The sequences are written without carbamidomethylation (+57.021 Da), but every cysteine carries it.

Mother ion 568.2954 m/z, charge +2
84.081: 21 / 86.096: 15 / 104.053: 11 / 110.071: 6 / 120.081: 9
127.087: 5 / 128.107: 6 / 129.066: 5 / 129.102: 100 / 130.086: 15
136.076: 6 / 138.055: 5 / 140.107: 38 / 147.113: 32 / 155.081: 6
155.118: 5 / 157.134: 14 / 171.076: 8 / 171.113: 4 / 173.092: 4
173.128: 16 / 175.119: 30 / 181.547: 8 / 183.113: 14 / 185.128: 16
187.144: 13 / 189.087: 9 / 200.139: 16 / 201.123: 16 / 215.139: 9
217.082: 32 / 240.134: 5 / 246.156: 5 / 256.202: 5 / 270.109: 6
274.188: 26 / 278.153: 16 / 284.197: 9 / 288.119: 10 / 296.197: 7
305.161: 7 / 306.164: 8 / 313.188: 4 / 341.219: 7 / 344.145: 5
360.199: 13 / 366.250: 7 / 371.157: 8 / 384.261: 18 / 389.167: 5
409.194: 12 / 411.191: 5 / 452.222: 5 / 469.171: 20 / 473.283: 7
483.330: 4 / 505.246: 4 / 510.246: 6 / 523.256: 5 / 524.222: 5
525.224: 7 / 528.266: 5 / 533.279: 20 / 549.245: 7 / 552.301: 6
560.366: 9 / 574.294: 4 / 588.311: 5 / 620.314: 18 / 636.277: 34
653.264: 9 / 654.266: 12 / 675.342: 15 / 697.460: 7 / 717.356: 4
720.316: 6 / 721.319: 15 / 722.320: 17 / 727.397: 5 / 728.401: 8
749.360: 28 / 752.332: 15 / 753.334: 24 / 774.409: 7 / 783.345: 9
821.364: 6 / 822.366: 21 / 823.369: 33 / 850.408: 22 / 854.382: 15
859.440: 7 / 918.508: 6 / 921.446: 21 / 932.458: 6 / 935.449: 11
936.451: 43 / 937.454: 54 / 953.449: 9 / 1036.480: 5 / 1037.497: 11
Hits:
* AKK(prop)VEDMMK [0.90]
Elemental formula: C48H86N12O15S2; Bond coverage: 7 of 8; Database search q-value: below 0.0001; Observed mass: 1134.576 Da; Residues the ladder does not order: A1-K2
Annotation:
84.081 → imm. K-NH3
104.053 → imm. M
129.102 → y(1)-H2O
130.086 → y(1)-NH3
147.113 → y(1)
183.113 → b(2)-NH3
200.139 → b(2)
278.153 → y(2)
366.250 → b(3)-H2O
384.261 → b(3)
409.194 → y(3)
483.330 → b(4)
524.222 → y(4)
653.264 → y(5)
727.397 → b(6)
752.332 → y(6)
936.451 → y(7)

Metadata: The study's record names Escherichia coli and Homo sapiens. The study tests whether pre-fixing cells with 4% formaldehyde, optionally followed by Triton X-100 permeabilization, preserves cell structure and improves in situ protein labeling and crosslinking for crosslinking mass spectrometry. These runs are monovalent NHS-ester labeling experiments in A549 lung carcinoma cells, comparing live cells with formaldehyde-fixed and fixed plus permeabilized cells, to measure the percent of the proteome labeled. Sample details: strain: A549; material: cells; treatment: no fixation; dose: 1 mM labeling reagent; time: 30 min labeling; medium: Ham's F-12K with 10% FBS. Enzymatic digestion was performed using trypsin. Spectra from Orbitrap Eclipse, fragmentation method HCD.